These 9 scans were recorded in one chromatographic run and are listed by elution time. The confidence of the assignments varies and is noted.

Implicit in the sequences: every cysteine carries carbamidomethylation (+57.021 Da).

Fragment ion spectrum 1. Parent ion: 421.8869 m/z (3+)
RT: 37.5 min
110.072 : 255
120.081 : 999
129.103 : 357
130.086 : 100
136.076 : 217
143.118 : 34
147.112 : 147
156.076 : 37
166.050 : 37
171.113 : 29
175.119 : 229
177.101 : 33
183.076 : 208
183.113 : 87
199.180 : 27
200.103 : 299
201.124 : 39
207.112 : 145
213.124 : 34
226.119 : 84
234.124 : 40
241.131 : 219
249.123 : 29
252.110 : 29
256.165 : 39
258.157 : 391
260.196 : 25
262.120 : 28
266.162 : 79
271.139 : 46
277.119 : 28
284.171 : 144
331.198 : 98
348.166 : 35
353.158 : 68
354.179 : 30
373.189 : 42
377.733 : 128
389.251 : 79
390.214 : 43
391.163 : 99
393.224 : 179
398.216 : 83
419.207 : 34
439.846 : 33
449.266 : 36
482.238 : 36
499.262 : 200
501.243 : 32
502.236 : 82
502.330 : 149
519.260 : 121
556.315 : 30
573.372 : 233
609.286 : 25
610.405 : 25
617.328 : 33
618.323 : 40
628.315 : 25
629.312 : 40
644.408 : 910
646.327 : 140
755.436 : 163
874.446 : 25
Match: KNFEVFTNHK
Estimated probability: 0.99
Peak annotations: Imm-H at 110.072, Imm-F at 120.081, y1-H2O at 129.103, y1-NH3 at 130.086, y1 at 147.112, b2-NH3 at 226.119, y4-H2O^2+ at 241.131, y2-H2O at 266.162, y2 at 284.171, internal TNH at 353.158, b3-NH3 at 373.189, b3 at 390.214, internal NFE at 391.163, y3 at 398.216, y4-NH3 at 482.238, y4 at 499.262, b4-H2O at 501.243, b4-NH3 at 502.236, b4 at 519.260, b5 at 618.323, y5-H2O at 628.315, y5-NH3 at 629.312, y5 at 646.327, y7 at 874.446
Likely interfering peptide: AQAALLTR [z=2] - y1 at 175.119, b2 at 200.103, b3 at 271.139, y3 at 389.251, y5 at 573.372, y6 at 644.408

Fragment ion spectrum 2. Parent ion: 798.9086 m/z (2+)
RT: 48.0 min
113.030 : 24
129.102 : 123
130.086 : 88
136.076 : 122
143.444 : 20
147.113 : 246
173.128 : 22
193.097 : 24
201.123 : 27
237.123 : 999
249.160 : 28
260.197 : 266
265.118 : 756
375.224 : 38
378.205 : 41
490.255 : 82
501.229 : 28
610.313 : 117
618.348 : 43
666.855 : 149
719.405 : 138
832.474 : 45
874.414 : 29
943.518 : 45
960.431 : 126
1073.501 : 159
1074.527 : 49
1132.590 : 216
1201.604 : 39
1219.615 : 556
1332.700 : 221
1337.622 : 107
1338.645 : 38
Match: TYISGDQLTKDDIK
Estimated probability: 0.99
Peak annotations: y1-H2O at 129.102, y1-NH3 at 130.086, Imm-Y at 136.076, y1 at 147.113, internal IS-CO at 173.128, internal IS at 201.123, a2 at 237.123, y2 at 260.197, b2 at 265.118, y3 at 375.224, b3 at 378.205, y4 at 490.255, y11^2+ at 610.313, y5 at 618.348, y12^2+ at 666.855, y7 at 832.474, y8-NH3 at 943.518, y10 at 1132.590, y11-H2O at 1201.604, y11 at 1219.615, y12 at 1332.700, b12 at 1337.622

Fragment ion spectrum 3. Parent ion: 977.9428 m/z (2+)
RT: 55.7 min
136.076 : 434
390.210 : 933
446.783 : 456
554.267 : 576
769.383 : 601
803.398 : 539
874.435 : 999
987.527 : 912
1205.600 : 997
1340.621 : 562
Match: DESSPYAAM(ox)LAAQDVSQR
Estimated probability: 0.90
Peak annotations: Imm-Y at 136.076, y3 at 390.210, y7 at 803.398, y8 at 874.435, y9 at 987.527, y11 at 1205.600

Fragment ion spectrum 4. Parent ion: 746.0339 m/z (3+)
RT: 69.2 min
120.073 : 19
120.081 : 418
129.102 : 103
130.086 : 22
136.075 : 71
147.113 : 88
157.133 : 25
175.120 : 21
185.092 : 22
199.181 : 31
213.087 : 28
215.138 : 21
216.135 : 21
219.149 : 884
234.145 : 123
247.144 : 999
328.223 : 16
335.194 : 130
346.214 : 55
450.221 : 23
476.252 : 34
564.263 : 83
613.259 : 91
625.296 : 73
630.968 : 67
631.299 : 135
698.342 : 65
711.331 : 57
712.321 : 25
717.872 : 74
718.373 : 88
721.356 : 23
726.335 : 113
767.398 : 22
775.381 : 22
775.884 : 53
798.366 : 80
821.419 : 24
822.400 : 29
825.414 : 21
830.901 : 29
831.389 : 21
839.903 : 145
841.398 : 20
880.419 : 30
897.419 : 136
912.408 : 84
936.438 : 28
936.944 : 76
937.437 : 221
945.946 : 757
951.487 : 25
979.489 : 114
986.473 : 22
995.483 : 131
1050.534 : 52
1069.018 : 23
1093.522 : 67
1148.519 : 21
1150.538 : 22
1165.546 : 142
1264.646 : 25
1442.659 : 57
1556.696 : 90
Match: VFVPDEDRLPGVNSFNDTSK
Estimated probability: 0.99
Peak annotations: Imm-F at 120.081, y1-H2O at 129.102, y1-NH3 at 130.086, y1 at 147.113, internal PD-CO at 185.092, internal PD at 213.087, y2-H2O at 216.135, a2 at 219.149, y2 at 234.145, b2 at 247.144, y3 at 335.194, b3 at 346.214, y4 at 450.221, y5 at 564.263, internal PDEDR at 613.259, y17^3+ at 630.968, y12-NH3^2+ at 631.299, y6 at 711.331, y13^2+ at 717.872, y13^2+ isotope at 718.373, y14^2+ at 775.381, y7 at 798.366, y15-H2O^2+ at 830.901, y15-NH3^2+ at 831.389, y15^2+ at 839.903, y16^2+ at 897.419, y8 at 912.408, y17-H2O^2+ at 936.944, y17-NH3^2+ at 937.437, y17^2+ at 945.946, y18-H2O^2+ at 986.473, y18^2+ at 995.483, y19^2+ at 1069.018, y11-NH3 at 1148.519, y11 at 1165.546

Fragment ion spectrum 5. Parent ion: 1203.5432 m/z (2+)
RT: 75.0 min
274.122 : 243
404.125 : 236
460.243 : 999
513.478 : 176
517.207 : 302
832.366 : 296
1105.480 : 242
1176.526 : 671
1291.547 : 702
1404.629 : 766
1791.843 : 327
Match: LCDQVSDAILDACLEQDPESK
Estimated probability: 0.45
Other contenders: LCDQISDAVLDACLEQDPESK 0.40
More than one sequence is compatible with the scan.
Peak annotations for the first candidate: b2 at 274.122, internal CDQ at 404.125, y4 at 460.243, b4 at 517.207, y7 at 832.366, y9 at 1105.480, y10 at 1176.526, y11 at 1291.547, y12 at 1404.629

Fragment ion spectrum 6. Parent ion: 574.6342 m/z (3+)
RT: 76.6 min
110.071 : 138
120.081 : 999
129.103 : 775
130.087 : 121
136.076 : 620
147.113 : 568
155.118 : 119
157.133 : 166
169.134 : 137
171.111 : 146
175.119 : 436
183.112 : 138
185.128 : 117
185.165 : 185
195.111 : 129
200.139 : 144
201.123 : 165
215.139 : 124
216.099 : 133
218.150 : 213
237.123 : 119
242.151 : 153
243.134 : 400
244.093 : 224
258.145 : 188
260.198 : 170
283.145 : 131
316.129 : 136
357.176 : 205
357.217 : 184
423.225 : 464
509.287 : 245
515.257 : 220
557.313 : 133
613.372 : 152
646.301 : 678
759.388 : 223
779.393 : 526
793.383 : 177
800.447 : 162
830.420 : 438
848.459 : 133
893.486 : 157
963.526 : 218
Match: KSNGQMLAINEIFEK
Estimated probability: 0.99
Peak annotations: Imm-F at 120.081, y1-H2O at 129.103, y1-NH3 at 130.087, y1 at 147.113, internal LA-CO at 157.133, internal LA at 185.128, internal EI-CO at 215.139, internal NE-CO at 216.099, internal EI at 243.134, internal NE at 244.093, y2-H2O at 258.145, internal INE at 357.176, y3 at 423.225, b5 at 515.257, b6 at 646.301, b7 at 759.388, y6 at 779.393, b8 at 830.420, y8 at 963.526

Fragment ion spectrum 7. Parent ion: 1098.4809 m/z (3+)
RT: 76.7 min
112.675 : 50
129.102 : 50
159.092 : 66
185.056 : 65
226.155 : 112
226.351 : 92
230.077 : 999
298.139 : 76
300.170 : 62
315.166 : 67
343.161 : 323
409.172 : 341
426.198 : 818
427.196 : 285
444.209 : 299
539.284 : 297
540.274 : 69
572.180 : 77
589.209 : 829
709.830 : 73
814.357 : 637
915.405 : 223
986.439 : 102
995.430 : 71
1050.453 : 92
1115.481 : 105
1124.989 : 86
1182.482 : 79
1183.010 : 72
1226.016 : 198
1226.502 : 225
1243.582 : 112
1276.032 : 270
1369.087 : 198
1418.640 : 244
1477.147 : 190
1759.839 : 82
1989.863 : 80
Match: DNLTLWTSDMQDDGTDEIKEATPKPDDNE
Estimated probability: 0.90
Peak annotations: Imm-W at 159.092, internal PK at 226.155, b2 at 230.077, internal LW at 300.170, a3 at 315.166, b3 at 343.161, b4-H2O at 426.198, b4 at 444.209, b5-H2O at 539.284, y5-NH3 at 572.180, y5 at 589.209, y7 at 814.357, y8 at 915.405, y9 at 986.439, y19-NH3^2+ at 1050.453, y10 at 1115.481, y11 at 1243.582, y23^2+ at 1276.032, y24^2+ at 1369.087

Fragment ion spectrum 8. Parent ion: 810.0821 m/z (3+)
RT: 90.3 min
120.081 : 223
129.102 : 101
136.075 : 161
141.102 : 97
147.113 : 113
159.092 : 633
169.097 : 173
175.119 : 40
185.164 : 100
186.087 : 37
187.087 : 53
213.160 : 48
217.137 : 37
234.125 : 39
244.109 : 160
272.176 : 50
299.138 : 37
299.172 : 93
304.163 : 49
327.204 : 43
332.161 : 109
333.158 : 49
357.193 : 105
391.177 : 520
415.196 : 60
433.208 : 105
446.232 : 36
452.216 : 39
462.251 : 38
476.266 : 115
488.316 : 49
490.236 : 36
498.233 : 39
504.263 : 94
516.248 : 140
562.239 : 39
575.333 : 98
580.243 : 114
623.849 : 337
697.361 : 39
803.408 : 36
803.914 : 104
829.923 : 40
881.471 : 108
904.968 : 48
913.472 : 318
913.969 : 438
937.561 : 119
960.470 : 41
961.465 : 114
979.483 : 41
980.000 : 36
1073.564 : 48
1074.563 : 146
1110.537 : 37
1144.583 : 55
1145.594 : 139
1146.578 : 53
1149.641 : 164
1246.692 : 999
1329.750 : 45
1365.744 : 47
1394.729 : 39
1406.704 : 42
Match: FGWIVPAYTM(ox)PPDAQHITVLR
Estimated probability: 0.90
Peak annotations: Imm-F at 120.081, Imm-Y at 136.075, internal PA-CO at 141.102, Imm-W at 159.092, internal PA at 169.097, y1 at 175.119, internal IV-CO at 185.164, b2-H2O at 187.087, internal IV at 213.160, internal GW at 244.109, internal PAY at 332.161, internal GWI at 357.193, b3 at 391.177, internal PAYT at 433.208, a4 at 476.266, y4 at 488.316, b4 at 504.263, internal PAYTM(ox) at 580.243, y11^2+ at 623.849, y12^2+ at 697.361, y16-CH4SO^2+ at 881.471, y16^2+ at 913.472, y16^2+ isotope at 913.969, y8 at 937.561, y10 at 1149.641, y11 at 1246.692

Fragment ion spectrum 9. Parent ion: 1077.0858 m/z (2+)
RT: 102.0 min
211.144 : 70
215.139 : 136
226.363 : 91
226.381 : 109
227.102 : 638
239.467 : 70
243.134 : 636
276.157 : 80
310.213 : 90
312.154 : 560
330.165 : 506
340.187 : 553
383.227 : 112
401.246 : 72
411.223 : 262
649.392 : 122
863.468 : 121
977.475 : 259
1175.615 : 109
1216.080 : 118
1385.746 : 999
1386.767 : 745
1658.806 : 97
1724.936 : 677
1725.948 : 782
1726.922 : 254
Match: IESVPELPLVVSDSIEGIEK
Estimated probability: 0.90
Peak annotations: internal LP at 211.144, a2 at 215.139, internal PE at 227.102, b2 at 243.134, y2 at 276.157, internal PLV at 310.213, b3-H2O at 312.154, b3 at 330.165, internal PEL at 340.187, b4-H2O at 411.223, internal PELPLV at 649.392, y9 at 977.475, y11 at 1175.615, y13 at 1385.746, y16 at 1724.936, y16 isotope at 1725.948

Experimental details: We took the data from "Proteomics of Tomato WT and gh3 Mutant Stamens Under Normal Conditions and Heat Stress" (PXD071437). Taxon: Solanum lycopersicum. Experimental condition: strain: Micro-Tom; material: stamens from 10 mm floral buds. Digestion: trypsin. Data were collected on Q Exactive.